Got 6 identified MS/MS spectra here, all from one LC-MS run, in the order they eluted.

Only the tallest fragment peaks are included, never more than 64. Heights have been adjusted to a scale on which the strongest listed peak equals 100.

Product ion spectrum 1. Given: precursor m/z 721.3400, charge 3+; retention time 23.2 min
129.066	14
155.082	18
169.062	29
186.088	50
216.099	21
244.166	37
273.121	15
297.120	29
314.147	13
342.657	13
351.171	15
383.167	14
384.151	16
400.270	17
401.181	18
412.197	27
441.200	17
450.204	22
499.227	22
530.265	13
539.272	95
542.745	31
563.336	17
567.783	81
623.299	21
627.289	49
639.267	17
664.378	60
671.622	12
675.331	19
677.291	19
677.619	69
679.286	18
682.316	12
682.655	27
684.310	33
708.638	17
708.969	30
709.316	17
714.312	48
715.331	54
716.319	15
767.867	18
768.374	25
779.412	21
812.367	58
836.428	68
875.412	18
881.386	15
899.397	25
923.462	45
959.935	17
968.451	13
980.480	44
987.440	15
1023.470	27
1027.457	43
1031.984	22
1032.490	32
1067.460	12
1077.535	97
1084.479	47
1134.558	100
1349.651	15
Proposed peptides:
1. [Acetyl]-GQGQSQGQSQGPGSGDTYRPK, probability 99%
Modified residues: acetylation on the N-terminus
Share of listed intensity explained: 57%
Backbone bonds with an ion: 14 of 20
Protein match: C-Jun-amino-terminal kinase-interacting protein 1 (MAPK8IP1, Q9UQF2)
Order not shown by the fragments: Q2-Q4, S5-Q6, G7-Q8, S9-Q10, P20-K21
Labelled peaks:
129.066	14	n/a
155.082	18	int GP
169.062	29	n/a
186.088	50	int QG
216.099	21	int QS
244.166	37	y2+
273.121	15	int GQS
297.120	29	n/a
314.147	13	int QGQ
342.657	13	n/a
351.171	15	n/a
383.167	14	n/a
384.151	16	n/a
400.270	17	y3+
401.181	18	int QGQS
412.197	27	n/a
441.200	17	n/a
450.204	22	n/a
499.227	22	n/a
530.265	13	y10-H2O++
539.272	95	y10++
542.745	31	n/a
563.336	17	y4+
567.783	81	y11++
623.299	21	y12-NH3++
627.289	49	n/a
639.267	17	n/a
664.378	60	y5+
671.622	12	n/a
675.331	19	y13++
677.291	19	n/a
677.619	69	n/a
679.286	18	n/a
682.316	12	n/a
682.655	27	n/a
684.310	33	n/a
708.638	17	n/a
708.969	30	n/a
709.316	17	n/a
714.312	48	n/a
715.331	54	precursor-H2O+++
716.319	15	n/a
767.867	18	y15++
768.374	25	y15++ isotope
779.412	21	y6+
812.367	58	n/a
836.428	68	y7+
875.412	18	y17++
881.386	15	n/a
899.397	25	n/a
923.462	45	y8+
959.935	17	b19++
968.451	13	n/a
980.480	44	y9+
987.440	15	n/a
1023.470	27	y20-NH3++
1027.457	43	n/a
1031.984	22	y20++
1032.490	32	y20++ isotope
1067.460	12	b11-H2O+
1077.535	97	y10+
1084.479	47	n/a
1134.558	100	y11+
1349.651	15	y13+

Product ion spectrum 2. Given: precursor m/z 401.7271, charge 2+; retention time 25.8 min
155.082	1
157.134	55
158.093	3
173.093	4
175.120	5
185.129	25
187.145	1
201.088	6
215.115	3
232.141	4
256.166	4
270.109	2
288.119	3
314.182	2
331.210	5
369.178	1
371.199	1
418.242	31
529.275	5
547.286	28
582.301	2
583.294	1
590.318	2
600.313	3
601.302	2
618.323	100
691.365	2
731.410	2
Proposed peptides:
1. ALAESVGR, probability 99%
Modified residues: none
Share of listed intensity explained: 96%
Backbone bonds with an ion: 7 of 7
Protein match: C-Jun-amino-terminal kinase-interacting protein 1 (MAPK8IP1, Q9UQF2)
Order not shown by the fragments: none
Labelled peaks:
155.082	1	n/a
157.134	55	a2+
158.093	3	y1-NH3+
173.093	4	int AE-CO
175.120	5	y1+
185.129	25	b2+
187.145	1	n/a
201.088	6	int AE
215.115	3	y2-NH3+
232.141	4	y2+
256.166	4	b3+
270.109	2	int AES-H2O
288.119	3	int AES
314.182	2	y3-NH3+
331.210	5	y3+
369.178	1	n/a
371.199	1	n/a
418.242	31	y4+
529.275	5	y5-H2O+
547.286	28	y5+
582.301	2	n/a
583.294	1	n/a
590.318	2	n/a
600.313	3	y6-H2O+
601.302	2	y6-NH3+
618.323	100	y6+
691.365	2	n/a
731.410	2	y7+

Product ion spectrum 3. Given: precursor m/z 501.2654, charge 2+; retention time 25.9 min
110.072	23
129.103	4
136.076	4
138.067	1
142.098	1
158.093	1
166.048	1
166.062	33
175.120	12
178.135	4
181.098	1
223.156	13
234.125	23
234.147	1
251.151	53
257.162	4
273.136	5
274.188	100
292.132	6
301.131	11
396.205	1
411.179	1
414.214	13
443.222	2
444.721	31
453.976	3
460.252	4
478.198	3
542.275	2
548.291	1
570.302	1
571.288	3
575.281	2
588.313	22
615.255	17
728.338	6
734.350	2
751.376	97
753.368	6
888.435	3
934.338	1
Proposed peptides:
1. IHYQADVR, probability 99%
Modified residues: none
Share of listed intensity explained: 81%
Backbone bonds with an ion: 6 of 7
Protein match: C-Jun-amino-terminal kinase-interacting protein 1 (MAPK8IP1, Q9UQF2)
Order not shown by the fragments: A5-D6
Labelled peaks:
110.072	23	imm(H)
129.103	4	n/a
136.076	4	imm(Y)
138.067	1	n/a
142.098	1	n/a
158.093	1	y1-NH3+
166.048	1	n/a
166.062	33	n/a
175.120	12	y1+
178.135	4	n/a
181.098	1	n/a
223.156	13	a2+
234.125	23	n/a
234.147	1	n/a
251.151	53	b2+
257.162	4	y2-NH3+
273.136	5	int HY-CO
274.188	100	y2+
292.132	6	int YQ
301.131	11	int HY
396.205	1	b3-H2O+
411.179	1	n/a
414.214	13	b3+
443.222	2	y4-NH3+
444.721	31	y7++
453.976	3	n/a
460.252	4	y4+
478.198	3	int YQAD
542.275	2	b4+
548.291	1	n/a
570.302	1	y5-H2O+
571.288	3	y5-NH3+
575.281	2	n/a
588.313	22	y5+
615.255	17	n/a
728.338	6	b6+
734.350	2	y6-NH3+
751.376	97	y6+
753.368	6	n/a
888.435	3	y7+
934.338	1	n/a

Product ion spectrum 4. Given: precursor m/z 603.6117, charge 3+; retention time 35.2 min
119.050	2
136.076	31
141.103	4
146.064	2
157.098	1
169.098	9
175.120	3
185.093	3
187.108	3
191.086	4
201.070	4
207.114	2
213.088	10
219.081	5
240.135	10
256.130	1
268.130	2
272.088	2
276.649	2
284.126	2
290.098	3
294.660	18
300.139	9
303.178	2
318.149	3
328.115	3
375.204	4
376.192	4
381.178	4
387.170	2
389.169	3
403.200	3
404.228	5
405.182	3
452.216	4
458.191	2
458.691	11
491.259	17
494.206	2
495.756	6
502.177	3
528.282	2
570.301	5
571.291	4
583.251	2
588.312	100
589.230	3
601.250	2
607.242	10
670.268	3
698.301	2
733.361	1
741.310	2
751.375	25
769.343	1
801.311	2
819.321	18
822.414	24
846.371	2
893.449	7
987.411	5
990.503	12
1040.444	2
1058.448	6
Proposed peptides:
1. MSVSSDPDPAAYPSTAGR, probability 99%
Modified residues: none
Share of listed intensity explained: 89%
Backbone bonds with an ion: 13 of 17
Protein match: C-Jun-amino-terminal kinase-interacting protein 1 (MAPK8IP1, Q9UQF2)
Order not shown by the fragments: M1-S2, S5-D6, P7-D8, A16-G17
Labelled peaks:
119.050	2	n/a
136.076	31	imm(Y)
141.103	4	int PA-CO
146.064	2	n/a
157.098	1	int PS-CO
169.098	9	int PA
175.120	3	y1+
185.093	3	int PS
187.108	3	int SV
191.086	4	a2+
201.070	4	b2-H2O+
207.114	2	n/a
213.088	10	int DP
219.081	5	b2+
240.135	10	int PAA
256.130	1	n/a
268.130	2	n/a
272.088	2	int SSD-H2O
276.649	2	n/a
284.126	2	int DPA
290.098	3	int SSD
294.660	18	y6++
300.139	9	b3-H2O+
303.178	2	y3+
318.149	3	b3+
328.115	3	int DPD
375.204	4	n/a
376.192	4	y7++
381.178	4	int PDPA
387.170	2	b4-H2O+
389.169	3	int VSSD
403.200	3	y8-NH3++
404.228	5	y4+
405.182	3	b4+
452.216	4	int PDPAA
458.191	2	n/a
458.691	11	n/a
491.259	17	y5+
494.206	2	n/a
495.756	6	y10++
502.177	3	n/a
528.282	2	n/a
570.301	5	y6-H2O+
571.291	4	y6-NH3+
583.251	2	n/a
588.312	100	y6+
589.230	3	b6-H2O+
601.250	2	n/a
607.242	10	b6+
670.268	3	n/a
698.301	2	n/a
733.361	1	y7-H2O+
741.310	2	n/a
751.375	25	y7+
769.343	1	n/a
801.311	2	b8-H2O+
819.321	18	b8+
822.414	24	y8+
846.371	2	n/a
893.449	7	y9+
987.411	5	b10+
990.503	12	y10+
1040.444	2	b11-H2O+
1058.448	6	b11+

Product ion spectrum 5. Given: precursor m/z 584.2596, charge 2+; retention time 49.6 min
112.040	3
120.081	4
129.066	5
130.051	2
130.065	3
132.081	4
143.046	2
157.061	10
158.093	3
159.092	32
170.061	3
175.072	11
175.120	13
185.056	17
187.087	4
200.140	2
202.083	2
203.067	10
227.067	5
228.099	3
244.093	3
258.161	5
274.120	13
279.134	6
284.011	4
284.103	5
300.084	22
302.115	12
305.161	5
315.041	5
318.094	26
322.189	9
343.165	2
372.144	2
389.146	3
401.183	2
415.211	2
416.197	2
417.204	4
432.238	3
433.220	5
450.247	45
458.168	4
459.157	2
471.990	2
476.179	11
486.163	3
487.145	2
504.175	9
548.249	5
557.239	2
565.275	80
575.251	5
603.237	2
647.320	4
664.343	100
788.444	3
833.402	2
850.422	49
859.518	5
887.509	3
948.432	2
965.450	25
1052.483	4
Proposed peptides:
1. N[Deamidated]SDWVDQFR, probability 99%
Modified residues: deamidation on N1
Share of listed intensity explained: 84%
Backbone bonds with an ion: 8 of 8
Protein match: C-Jun-amino-terminal kinase-interacting protein 1 (MAPK8IP1, Q9UQF2)
Order not shown by the fragments: none
Labelled peaks:
112.040	3	n/a
120.081	4	imm(F)
129.066	5	n/a
130.051	2	n/a
130.065	3	n/a
132.081	4	n/a
143.046	2	n/a
157.061	10	n/a
158.093	3	y1-NH3+
159.092	32	imm(W)
170.061	3	n/a
175.072	11	a2+
175.120	13	y1+
185.056	17	b2-H2O+
187.087	4	n/a
200.140	2	n/a
202.083	2	n/a
203.067	10	b2+
227.067	5	n/a
228.099	3	n/a
244.093	3	int DQ
258.161	5	n/a
274.120	13	int DW-CO
279.134	6	n/a
284.011	4	n/a
284.103	5	n/a
300.084	22	b3-H2O+
302.115	12	int DW
305.161	5	y2-NH3+
315.041	5	n/a
318.094	26	b3+
322.189	9	y2+
343.165	2	n/a
372.144	2	n/a
389.146	3	int SDW
401.183	2	int DWV
415.211	2	n/a
416.197	2	n/a
417.204	4	y6-NH3++
432.238	3	y3-H2O+
433.220	5	y3-NH3+
450.247	45	y3+
458.168	4	n/a
459.157	2	n/a
471.990	2	n/a
476.179	11	a4+
486.163	3	b4-H2O+
487.145	2	b4-NH3+
504.175	9	b4+
548.249	5	y4-NH3+
557.239	2	n/a
565.275	80	y4+
575.251	5	precursor-H2O++
603.237	2	b5+
647.320	4	y5-NH3+
664.343	100	y5+
788.444	3	n/a
833.402	2	y6-NH3+
850.422	49	y6+
859.518	5	n/a
887.509	3	n/a
948.432	2	y7-NH3+
965.450	25	y7+
1052.483	4	y8+

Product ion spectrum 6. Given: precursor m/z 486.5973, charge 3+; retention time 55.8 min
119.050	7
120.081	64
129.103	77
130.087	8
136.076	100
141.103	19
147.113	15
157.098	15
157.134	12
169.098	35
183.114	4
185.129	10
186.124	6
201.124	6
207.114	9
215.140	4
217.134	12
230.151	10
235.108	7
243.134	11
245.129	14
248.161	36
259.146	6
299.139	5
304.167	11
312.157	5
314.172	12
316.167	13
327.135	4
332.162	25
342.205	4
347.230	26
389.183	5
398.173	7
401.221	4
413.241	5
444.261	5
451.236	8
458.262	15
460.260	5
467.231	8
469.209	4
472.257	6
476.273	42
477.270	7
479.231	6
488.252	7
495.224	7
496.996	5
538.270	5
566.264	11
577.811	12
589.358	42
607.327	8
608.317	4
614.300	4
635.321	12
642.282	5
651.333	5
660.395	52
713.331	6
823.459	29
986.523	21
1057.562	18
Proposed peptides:
1. GVFPAYYAIEVTK, probability 99%
Modified residues: none
Share of listed intensity explained: 90%
Backbone bonds with an ion: 11 of 12
Protein match: C-Jun-amino-terminal kinase-interacting protein 1 (MAPK8IP1, Q9UQF2)
Order not shown by the fragments: G1-V2
Labelled peaks:
119.050	7	n/a
120.081	64	imm(F)
129.103	77	a2+
130.087	8	y1-NH3+
136.076	100	imm(Y)
141.103	19	int PA-CO
147.113	15	y1+
157.098	15	b2+
157.134	12	int AI-CO
169.098	35	int PA
183.114	4	int VT-H2O
185.129	10	int AI
186.124	6	n/a
201.124	6	int VT
207.114	9	int AY-CO
215.140	4	int IE-CO
217.134	12	int FP-CO
230.151	10	y2-H2O+
235.108	7	int AY
243.134	11	int IE
245.129	14	int FP
248.161	36	y2+
259.146	6	n/a
299.139	5	int YY-CO
304.167	11	b3+
312.157	5	n/a
314.172	12	int AIE
316.167	13	int FPA
327.135	4	int YY
332.162	25	int PAY
342.205	4	int IEV
347.230	26	y3+
389.183	5	n/a
398.173	7	int AYY
401.221	4	b4+
413.241	5	int AIEV
444.261	5	a5+
451.236	8	n/a
458.262	15	y4-H2O+
460.260	5	n/a
467.231	8	n/a
469.209	4	int AYYA
472.257	6	b5+
476.273	42	y4+
477.270	7	n/a
479.231	6	int FPAY
488.252	7	n/a
495.224	7	int PAYY
496.996	5	n/a
538.270	5	n/a
566.264	11	int PAYYA
577.811	12	y10++
589.358	42	y5+
607.327	8	a6+
608.317	4	n/a
614.300	4	n/a
635.321	12	b6+
642.282	5	n/a
651.333	5	n/a
660.395	52	y6+
713.331	6	n/a
823.459	29	y7+
986.523	21	y8+
1057.562	18	y9+

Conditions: The origin of the sample is Homo sapiens. Digestion: trypsin. Fragmentation type: HCD.